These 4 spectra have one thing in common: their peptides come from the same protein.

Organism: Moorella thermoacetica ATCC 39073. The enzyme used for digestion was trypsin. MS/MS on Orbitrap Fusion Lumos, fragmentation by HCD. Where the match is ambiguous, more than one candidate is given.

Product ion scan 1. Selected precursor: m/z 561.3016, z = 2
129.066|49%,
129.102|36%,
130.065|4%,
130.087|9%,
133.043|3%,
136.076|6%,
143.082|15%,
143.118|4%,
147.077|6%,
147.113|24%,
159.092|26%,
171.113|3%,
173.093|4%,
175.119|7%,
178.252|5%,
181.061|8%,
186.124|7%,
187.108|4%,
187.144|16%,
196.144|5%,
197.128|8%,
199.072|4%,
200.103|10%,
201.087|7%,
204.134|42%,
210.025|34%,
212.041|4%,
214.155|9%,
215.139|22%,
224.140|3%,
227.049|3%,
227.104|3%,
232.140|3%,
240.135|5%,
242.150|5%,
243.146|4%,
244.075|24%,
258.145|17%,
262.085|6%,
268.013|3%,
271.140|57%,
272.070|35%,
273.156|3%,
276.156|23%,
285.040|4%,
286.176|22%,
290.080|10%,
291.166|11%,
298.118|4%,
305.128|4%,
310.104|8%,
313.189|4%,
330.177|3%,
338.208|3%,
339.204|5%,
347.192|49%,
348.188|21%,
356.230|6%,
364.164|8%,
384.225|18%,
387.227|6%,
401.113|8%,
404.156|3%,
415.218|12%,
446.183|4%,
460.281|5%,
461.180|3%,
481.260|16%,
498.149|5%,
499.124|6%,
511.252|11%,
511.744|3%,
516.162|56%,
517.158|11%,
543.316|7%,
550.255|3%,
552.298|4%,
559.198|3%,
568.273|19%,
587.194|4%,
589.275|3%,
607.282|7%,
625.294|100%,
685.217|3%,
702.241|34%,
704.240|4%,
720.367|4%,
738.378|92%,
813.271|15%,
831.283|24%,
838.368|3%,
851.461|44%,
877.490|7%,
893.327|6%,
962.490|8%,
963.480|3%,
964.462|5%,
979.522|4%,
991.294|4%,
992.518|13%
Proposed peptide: AAQIIGGYGSGK
Confidence: 0.99
Explained peaks:
ion	m/z
y1-H2O	129.10
y1-NH3	130.09
imm(Y)	136.08
b2	143.08
y1	147.11
y2-H2O	186.12
y2-NH3	187.11
y2	204.13
a3	243.15
b3	271.14
y3-H2O	273.16
y3	291.17
int(AQI)	313.19
y4-H2O	330.18
y4	348.19
a4	356.23
b4	384.23
y10-H2O++	481.26
y5	511.25
p-H2O++	552.30
y6	568.27
y7-H2O	607.28
y7	625.29
y8-H2O	720.37
y8	738.38
y9	851.46
y10-NH3	962.49
y10	979.52

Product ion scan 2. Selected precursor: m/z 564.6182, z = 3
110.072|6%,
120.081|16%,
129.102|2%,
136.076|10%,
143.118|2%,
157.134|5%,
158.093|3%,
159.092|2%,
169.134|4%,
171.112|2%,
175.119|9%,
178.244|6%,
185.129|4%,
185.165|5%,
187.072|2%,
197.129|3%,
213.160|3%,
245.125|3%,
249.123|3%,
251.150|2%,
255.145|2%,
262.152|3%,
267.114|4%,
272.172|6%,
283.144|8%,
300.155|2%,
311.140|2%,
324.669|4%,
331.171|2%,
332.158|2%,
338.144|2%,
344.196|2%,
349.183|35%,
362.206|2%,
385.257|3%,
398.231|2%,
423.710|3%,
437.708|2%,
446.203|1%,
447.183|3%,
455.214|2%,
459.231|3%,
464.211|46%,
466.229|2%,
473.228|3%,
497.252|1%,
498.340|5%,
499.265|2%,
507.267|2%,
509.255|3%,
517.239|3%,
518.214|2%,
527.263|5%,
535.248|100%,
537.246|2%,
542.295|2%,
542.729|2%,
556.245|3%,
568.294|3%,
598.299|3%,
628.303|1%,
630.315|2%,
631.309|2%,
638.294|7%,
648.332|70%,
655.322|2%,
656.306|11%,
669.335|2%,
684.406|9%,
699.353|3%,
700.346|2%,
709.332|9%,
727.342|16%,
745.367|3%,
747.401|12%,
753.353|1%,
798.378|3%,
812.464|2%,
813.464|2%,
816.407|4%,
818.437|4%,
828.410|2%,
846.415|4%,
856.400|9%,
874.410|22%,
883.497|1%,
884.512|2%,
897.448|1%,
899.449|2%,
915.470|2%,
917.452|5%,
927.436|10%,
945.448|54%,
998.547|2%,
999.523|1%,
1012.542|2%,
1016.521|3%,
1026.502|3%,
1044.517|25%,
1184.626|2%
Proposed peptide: EFLHEAFAVLADSSR
Confidence: 0.99
Explained peaks:
ion	m/z
imm(H)	110.07
imm(F)	120.08
int(AV-CO)	143.12
int(LA-CO)	157.13
y1-NH3	158.09
int(AV)	171.11
y1	175.12
int(LA)	185.13
int(VL-CO)	185.17
int(AD)	187.07
int(VL)	213.16
y2-NH3	245.13
a2	249.12
int(LH)	251.15
y2	262.15
int(LAD)	300.16
y6++	324.67
y3-H2O	331.17
y3-NH3	332.16
int(HEA)	338.14
y3	349.18
a3	362.21
b7++	437.71
y4-H2O	446.20
y4-NH3	447.18
y4	464.21
b8++	473.23
a4	499.27
b4-H2O	509.26
y5-H2O	517.24
b4	527.26
y5	535.25
y6-NH3	631.31
b5-H2O	638.29
y6	648.33
b5	656.31
b6-H2O	709.33
b6	727.34
y7	747.40
y8	818.44
a7	846.42
b7-H2O	856.40
b7	874.41
a8	917.45
b8-H2O	927.44
b8	945.45
a9	1016.52
b9-H2O	1026.50
b9	1044.52

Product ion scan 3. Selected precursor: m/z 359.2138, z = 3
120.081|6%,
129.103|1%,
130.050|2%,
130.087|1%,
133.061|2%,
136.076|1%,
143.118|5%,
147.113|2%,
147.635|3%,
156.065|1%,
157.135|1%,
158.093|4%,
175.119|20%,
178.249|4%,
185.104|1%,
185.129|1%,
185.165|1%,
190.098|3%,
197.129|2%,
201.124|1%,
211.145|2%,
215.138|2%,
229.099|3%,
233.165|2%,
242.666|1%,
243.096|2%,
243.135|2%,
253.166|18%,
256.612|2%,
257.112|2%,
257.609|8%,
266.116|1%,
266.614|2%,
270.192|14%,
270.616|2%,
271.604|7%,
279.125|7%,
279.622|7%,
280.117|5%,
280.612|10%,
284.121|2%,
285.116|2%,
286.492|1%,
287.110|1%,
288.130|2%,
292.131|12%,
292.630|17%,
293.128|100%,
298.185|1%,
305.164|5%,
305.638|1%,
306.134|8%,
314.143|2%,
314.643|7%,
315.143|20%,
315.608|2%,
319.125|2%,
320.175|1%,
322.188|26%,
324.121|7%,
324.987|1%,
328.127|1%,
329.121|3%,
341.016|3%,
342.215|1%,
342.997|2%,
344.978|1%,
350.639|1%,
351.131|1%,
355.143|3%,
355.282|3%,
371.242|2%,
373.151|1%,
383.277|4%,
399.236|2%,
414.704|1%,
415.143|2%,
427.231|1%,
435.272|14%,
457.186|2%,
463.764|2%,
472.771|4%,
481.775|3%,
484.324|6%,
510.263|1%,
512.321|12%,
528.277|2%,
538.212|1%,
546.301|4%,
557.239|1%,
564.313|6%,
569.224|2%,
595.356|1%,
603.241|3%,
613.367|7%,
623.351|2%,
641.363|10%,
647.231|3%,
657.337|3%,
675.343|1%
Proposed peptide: LRLEELFR
Confidence: 0.99
Explained peaks:
ion	m/z
imm(F)	120.08
y1-NH3	158.09
y1	175.12
b2-NH3	253.17
b2	270.19
y2-NH3	305.16
y2	322.19
a3	355.28
b3	383.28
int(RLE)	399.24
y3	435.27
y7-H2O++	472.77
y7++	481.78
a4	484.32
b4	512.32
int(RLEE)	528.28
y4-H2O	546.30
y4	564.31
a5	613.37
b5-H2O	623.35
b5	641.36
y5-H2O	675.34

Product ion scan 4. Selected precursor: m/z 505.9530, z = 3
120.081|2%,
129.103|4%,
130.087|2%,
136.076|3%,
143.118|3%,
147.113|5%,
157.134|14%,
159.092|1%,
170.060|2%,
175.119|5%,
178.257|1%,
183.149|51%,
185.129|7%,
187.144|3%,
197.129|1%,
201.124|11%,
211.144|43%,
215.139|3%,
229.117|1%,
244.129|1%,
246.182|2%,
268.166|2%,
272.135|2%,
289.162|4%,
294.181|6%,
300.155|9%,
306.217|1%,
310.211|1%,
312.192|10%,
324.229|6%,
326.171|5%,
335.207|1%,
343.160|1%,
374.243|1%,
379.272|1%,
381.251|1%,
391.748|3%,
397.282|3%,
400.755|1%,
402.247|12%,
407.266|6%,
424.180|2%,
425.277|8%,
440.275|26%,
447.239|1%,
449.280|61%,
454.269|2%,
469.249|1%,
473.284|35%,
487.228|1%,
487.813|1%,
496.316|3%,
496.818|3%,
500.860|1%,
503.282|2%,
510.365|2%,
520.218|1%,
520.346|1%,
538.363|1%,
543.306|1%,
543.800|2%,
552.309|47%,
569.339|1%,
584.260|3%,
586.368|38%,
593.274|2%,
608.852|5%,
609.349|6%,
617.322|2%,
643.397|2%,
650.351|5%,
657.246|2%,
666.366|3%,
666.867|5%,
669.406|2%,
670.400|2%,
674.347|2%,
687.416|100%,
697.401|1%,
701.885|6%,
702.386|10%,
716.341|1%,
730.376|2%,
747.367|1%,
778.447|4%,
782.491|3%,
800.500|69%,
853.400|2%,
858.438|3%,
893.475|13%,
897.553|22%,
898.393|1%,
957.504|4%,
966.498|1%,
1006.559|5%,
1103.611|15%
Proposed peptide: LADIPIDKFEQVK
Confidence: 0.99
Explained peaks:
ion	m/z
imm(F)	120.08
y1-H2O	129.10
y1-NH3	130.09
y1	147.11
a2	157.13
b2	185.13
y2	246.18
b3	300.16
y3	374.24
y7++	447.24
y4	503.28
y9-H2O++	543.31
y9-NH3++	543.80
y9++	552.31
y10++	608.85
y10++ M+1	609.35
y5	650.35
y11++	666.37
y11++ M+1	666.87
y12++	701.89
y12++ M+1	702.39
y6	778.45
y7	893.48
y8	1006.56
y9	1103.61
Likely also present: LPLTLAINR, 2+, precursor 505.82. Ions: y1 175.12, b2 211.14, y2 289.16, b3 324.23, y3 402.25, b4 425.28, y4 473.28, b5 538.36, y5 586.37, y6 687.42, y7 800.50, y8 897.55

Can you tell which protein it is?
AAA+ ATPase domain-containing protein (Moth_0638, Q2RKS3).

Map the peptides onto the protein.
AAQIIGGYGSGK (56-67), LRLEELFR (262-269), LADIPIDKFEQVK (872-884), EFLHEAFAVLADSSR (951-965).

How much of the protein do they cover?
4% of the protein: 48 of 1203 residues.